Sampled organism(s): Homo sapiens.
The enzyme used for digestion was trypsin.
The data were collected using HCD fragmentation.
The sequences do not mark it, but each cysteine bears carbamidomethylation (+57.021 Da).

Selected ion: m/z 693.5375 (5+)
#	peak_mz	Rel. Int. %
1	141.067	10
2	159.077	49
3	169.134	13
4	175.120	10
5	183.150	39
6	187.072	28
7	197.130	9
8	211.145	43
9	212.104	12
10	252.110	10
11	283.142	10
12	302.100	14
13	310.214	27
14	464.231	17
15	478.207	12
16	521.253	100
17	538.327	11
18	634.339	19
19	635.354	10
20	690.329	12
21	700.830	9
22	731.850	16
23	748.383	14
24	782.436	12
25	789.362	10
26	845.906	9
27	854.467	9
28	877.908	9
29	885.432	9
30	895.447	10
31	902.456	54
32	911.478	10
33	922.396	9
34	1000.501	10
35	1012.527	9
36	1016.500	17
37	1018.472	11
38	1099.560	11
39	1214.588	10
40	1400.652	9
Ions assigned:
a2+	159.077
int PV-CO	169.134
y1+	175.120
int PL-CO	183.150
b2+	187.072
int PV	197.130
int PL	211.145
int PN	212.104
int HN	252.110
int PNA	283.142
b3+	302.100
int VPL	310.214
y4+	464.231
int PEHN	478.207
y5+	521.253
int PLVID	538.327
y6+	634.339
y13++	690.329
b13++	700.830
y7+	748.383
y16-CH4SO++	845.906
y16++	877.908
y9-NH3+	885.432
y9+	902.456
b8+	922.396
y10+	1016.500
y23-NH3++	1214.588
b13+	1400.652
Peptide matches: {"DADSTEFRPNAPVPLVIDM[+15.9949]PEHNPGNLGGTMR": "90%"}
Modifications: oxidation on M19; Calculated monoisotopic mass: 3462.6296 Da; Precursor mass error: +6.2 ppm; Backbone bonds with an ion: 13 of 31; Residues whose order the peaks leave open: D1-A2, S4-R8, P9-V13, P14-V16, I17-M19, P20-H22, P24-G25, G29-M31